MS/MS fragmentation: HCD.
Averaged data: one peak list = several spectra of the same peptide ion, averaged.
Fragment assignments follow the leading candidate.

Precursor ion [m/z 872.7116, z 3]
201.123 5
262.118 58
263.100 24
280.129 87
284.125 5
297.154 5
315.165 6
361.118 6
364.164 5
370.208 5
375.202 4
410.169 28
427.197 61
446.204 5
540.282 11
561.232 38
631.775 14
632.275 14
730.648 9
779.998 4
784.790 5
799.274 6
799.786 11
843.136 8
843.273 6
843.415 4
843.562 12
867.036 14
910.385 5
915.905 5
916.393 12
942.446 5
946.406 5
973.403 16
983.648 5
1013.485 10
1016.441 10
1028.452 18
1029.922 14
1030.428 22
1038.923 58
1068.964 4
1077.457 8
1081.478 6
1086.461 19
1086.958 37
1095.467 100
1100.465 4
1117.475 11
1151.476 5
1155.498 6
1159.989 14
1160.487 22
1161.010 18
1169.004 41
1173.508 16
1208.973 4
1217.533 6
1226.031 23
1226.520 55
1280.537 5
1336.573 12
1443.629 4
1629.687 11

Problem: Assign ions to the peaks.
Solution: 280.13: y_2 | 427.20: y_3 | 540.28: y_4 | 942.45: y_7 | 1013.49: y_8 | 1173.51: y_9 | 1336.57: y_10 | 1028.45: y_17++ | 1151.48: y_19++ | 201.12: b_2 | 315.17: b_3 | 446.20: b_4 | 561.23: b_5 | 1016.44: b_10 | 1117.48: b_11 | 1280.54: b_12 | 1443.63: b_13 | 915.91: b_16++ | 973.40: b_17++ | 1038.92: b_18++ | 1095.47: b_19++ | 1169.00: b_20++ | 1226.03: b_21++ | 262.12: y_2-H2O | 263.10: y_2-NH3 | 410.17: y_3-NH3 | 1155.50: y_9-H2O | 1077.46: y_18-NH3++ | 297.15: b_3-H2O | 1100.47: b_11-NH3 | 1029.92: b_18-H2O++ | 1030.43: b_18-NH3++ | 1086.46: b_19-H2O++ | 1086.96: b_19-NH3++ | 1159.99: b_20-H2O++ | 1160.49: b_20-NH3++ | 1217.53: b_21-NH3++ | 867.04: precursor-NH3+++ | 284.13: int(DPA) | 361.12: int(NMD) | 375.20: int(IFN) | 1226.52: b_21++ isotope

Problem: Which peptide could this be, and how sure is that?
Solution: VTNMDPADTATYYC(cam)ARDMIFNF, probability 99%

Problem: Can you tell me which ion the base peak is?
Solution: Ion b_19++ is the peak at m/z 1095.467: the first 19 residues (VTNMDPADTATYYCARDMI), charge 2+.

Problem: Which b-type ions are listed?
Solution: b2, b3, b4, b5, b10, b11, b12, b13, b16, b17, b18, b19, b20 and b21.

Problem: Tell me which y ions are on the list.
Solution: y2, y3, y4, y7, y8, y9, y10, y17 and y19.